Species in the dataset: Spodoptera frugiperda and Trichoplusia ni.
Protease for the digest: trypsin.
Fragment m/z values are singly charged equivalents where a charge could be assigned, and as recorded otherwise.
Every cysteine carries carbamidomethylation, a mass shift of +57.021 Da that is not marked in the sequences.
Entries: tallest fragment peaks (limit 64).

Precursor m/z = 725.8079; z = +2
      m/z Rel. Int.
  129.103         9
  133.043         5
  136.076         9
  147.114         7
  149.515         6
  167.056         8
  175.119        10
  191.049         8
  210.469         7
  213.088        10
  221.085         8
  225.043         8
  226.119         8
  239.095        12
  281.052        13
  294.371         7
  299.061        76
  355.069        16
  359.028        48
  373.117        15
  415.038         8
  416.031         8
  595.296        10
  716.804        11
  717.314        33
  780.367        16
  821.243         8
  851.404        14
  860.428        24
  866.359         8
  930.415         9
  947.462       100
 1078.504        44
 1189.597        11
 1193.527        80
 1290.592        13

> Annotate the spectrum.
175.119: y1, 860.428: y6, 947.462: y7, 1078.504: y8, 1193.527: y9, 1290.592: y10, 373.117: b3, 133.043: a1, 716.804: p-H2O^2, 213.088: int PD

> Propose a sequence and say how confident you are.
- CPDMSEEQLWR (99%)

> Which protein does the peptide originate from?
LOW QUALITY PROTEIN: exocyst complex component 3-like (LOC113497628, A0A7E5VXG3, Trichoplusia ni), residues 687 to 697; it is shared, with other genes numbering 1.